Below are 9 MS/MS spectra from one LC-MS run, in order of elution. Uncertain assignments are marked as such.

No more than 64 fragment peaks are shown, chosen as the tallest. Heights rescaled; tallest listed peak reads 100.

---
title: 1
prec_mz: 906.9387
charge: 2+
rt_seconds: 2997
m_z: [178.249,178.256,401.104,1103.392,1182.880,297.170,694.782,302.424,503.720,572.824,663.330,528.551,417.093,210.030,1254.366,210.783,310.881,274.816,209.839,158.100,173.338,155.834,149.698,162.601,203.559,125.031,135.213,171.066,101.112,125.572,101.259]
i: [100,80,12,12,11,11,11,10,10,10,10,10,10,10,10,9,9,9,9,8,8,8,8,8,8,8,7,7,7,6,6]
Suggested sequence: unknown
Neutral mass: 1811.863 Da

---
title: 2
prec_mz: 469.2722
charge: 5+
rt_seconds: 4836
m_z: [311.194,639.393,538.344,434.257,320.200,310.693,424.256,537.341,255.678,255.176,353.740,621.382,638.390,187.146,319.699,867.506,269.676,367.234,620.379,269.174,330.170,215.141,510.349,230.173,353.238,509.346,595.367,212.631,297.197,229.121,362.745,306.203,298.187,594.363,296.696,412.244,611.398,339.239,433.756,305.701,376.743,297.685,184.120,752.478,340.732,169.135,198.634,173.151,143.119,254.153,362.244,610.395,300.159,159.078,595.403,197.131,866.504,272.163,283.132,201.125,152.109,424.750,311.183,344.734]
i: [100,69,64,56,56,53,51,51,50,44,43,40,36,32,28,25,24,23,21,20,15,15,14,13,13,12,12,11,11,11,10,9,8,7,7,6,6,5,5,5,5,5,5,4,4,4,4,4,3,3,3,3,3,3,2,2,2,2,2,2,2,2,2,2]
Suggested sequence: not identified
Neutral mass: 2341.325 Da

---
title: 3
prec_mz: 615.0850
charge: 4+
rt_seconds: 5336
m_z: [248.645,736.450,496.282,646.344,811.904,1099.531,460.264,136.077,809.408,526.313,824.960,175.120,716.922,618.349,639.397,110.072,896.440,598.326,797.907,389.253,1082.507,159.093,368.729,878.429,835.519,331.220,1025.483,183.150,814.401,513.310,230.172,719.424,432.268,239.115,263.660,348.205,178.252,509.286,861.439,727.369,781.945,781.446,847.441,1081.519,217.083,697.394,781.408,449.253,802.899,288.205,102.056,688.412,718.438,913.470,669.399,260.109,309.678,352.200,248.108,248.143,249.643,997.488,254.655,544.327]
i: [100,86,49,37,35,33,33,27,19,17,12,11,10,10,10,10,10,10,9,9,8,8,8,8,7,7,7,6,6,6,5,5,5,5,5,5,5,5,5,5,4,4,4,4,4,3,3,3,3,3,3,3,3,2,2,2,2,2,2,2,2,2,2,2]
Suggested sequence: no reliable match
Neutral mass: 2456.311 Da

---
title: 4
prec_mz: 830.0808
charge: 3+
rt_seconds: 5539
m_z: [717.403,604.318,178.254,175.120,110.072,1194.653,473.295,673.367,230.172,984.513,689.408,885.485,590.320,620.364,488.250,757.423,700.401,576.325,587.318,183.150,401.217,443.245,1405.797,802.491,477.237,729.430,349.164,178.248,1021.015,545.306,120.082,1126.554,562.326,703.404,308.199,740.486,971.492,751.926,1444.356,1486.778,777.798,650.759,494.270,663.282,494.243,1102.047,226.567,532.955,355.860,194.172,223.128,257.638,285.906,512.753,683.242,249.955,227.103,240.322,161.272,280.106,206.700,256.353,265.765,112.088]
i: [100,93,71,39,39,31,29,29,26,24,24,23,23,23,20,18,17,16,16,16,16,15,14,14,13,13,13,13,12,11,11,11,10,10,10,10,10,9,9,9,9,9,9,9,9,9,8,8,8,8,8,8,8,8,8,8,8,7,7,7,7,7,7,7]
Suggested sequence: unassigned
Neutral mass: 2487.221 Da

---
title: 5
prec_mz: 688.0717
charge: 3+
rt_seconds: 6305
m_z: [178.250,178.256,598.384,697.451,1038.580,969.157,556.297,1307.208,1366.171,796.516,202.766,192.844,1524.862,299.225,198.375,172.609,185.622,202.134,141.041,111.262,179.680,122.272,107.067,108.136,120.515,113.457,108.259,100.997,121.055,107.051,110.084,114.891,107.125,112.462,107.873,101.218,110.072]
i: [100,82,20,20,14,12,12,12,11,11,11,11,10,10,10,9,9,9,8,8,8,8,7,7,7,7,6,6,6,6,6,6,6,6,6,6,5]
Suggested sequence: unidentified
Neutral mass: 2061.193 Da

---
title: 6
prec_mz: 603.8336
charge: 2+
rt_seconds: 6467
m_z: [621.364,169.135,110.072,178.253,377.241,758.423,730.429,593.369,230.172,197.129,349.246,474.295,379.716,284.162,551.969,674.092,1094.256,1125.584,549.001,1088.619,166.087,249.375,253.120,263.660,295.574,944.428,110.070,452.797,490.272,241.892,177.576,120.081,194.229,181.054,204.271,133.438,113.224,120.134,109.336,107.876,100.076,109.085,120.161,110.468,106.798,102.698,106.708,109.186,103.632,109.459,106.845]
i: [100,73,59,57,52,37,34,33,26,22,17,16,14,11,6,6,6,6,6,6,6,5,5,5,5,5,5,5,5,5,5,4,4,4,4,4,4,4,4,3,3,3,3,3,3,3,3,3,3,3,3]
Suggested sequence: no reliable match
Neutral mass: 1205.653 Da

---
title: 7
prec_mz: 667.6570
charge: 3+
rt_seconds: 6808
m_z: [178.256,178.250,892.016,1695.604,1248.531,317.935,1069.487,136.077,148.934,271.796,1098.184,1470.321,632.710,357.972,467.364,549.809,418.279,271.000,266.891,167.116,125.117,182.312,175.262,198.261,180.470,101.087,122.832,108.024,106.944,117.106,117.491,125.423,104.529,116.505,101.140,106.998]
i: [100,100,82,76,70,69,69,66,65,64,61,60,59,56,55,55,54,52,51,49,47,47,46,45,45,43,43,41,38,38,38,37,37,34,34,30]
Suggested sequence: unknown
Neutral mass: 1999.949 Da

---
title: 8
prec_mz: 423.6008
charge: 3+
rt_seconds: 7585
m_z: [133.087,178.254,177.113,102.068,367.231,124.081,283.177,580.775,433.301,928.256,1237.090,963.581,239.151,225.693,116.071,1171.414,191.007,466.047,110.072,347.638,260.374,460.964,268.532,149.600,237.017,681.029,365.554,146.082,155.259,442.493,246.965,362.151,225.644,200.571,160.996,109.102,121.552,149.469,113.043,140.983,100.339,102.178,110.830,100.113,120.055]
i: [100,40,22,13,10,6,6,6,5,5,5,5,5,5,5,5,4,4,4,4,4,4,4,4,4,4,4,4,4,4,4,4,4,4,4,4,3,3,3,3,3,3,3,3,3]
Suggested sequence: unassigned
Neutral mass: 1267.781 Da

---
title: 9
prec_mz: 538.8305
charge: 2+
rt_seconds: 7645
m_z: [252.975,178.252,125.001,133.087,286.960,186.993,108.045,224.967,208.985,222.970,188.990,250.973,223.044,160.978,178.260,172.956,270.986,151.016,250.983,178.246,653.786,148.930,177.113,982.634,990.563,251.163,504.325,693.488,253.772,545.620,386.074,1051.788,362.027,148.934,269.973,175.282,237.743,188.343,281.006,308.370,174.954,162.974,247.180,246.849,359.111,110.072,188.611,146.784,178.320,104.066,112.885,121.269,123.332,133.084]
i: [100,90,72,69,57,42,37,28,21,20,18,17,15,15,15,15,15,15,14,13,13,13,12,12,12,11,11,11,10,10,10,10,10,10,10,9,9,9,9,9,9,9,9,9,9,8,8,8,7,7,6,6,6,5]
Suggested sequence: no peptide assigned
Neutral mass: 1075.646 Da

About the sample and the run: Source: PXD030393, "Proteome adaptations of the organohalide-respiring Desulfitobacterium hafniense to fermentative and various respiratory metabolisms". The origin of the sample is Desulfitobacterium hafniense DCB-2. Conditions of this sample: strain: DCB-2; material: cells; extract: OFF-Gel peptide fraction; fraction: 09. Proteins were subjected to digestion with trypsin. Instrument = Orbitrap Fusion Lumos; fragmentation = HCD.